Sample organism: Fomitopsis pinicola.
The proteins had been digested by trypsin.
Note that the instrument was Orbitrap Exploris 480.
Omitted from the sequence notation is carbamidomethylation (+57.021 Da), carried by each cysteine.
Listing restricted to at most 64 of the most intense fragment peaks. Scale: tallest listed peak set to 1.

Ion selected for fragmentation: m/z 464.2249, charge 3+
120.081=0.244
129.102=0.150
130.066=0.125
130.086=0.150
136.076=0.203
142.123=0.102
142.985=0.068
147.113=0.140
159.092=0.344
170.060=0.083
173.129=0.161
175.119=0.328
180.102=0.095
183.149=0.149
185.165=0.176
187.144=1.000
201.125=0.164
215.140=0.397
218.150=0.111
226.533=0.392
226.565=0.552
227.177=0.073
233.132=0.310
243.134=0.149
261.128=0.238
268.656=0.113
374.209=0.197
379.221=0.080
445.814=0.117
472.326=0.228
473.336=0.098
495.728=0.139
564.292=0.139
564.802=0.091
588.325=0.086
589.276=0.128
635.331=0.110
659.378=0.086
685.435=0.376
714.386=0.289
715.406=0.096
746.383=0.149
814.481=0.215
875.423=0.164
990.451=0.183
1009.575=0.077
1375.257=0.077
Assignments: {"y1 +R": 175.12, "y6": 746.38, "y7 +E": 875.42, "y8 +D": 990.45, "y8^2+": 495.73, "b2 +TL": 215.14, "a2": 187.14, "imm. W": 159.09}
Hits:
1) TLWDEAENKER (confidence 99%)
Monoisotopic mass: 1389.6525 Da | Intensity explained: 30% | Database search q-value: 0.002 | Measured neutral mass: 1389.653 Da